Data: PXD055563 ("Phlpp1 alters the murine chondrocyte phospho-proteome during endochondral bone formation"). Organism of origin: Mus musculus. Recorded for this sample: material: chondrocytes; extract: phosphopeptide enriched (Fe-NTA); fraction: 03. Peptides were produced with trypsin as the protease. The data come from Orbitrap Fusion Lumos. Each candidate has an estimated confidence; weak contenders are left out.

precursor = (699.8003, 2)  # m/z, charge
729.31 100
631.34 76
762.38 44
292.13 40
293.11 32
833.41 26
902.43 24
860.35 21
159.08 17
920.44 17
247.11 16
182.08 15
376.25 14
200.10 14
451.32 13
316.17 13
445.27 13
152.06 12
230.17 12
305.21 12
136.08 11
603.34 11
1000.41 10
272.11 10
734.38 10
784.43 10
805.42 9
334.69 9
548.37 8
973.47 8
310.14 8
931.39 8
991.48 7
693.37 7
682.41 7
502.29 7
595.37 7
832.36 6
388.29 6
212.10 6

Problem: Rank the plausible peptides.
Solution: (+304.21)-AS(+79.97)GEMASAQY
Probability correct: 99%

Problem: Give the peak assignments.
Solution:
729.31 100 b4
631.34 76 b4-H3PO4
762.38 44 b5-H3PO4
292.13 40 y2-H2O
293.11 32 y2-NH3
833.41 26 b6-H3PO4
902.43 24 ?
860.35 21 b5
159.08 17 internal AS
920.44 17 b7-H3PO4
247.11 16 ?
182.08 15 y1
376.25 14 b1
200.10 14 internal AQ
451.32 13 ?
316.17 13 ?
445.27 13 b2-H3PO4
152.06 12 ?
230.17 12 ?
305.21 12 whole tag
136.08 11 imm(Y)
603.34 11 ?
1000.41 10 b7-H2O
272.11 10 ?
734.38 10 ?
784.43 10 ?
805.42 9 ?
334.69 9 ?
548.37 8 ?
973.47 8 ?
310.14 8 y2
931.39 8 b6
991.48 7 b8-H3PO4
693.37 7 ?
682.41 7 ?
502.29 7 b3-H3PO4
595.37 7 ?
832.36 6 a5
388.29 6 ?
212.10 6 ?

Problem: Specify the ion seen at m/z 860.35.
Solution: m/z 860.35 is b5: the first 5 residues (ASGEM), charge 1+.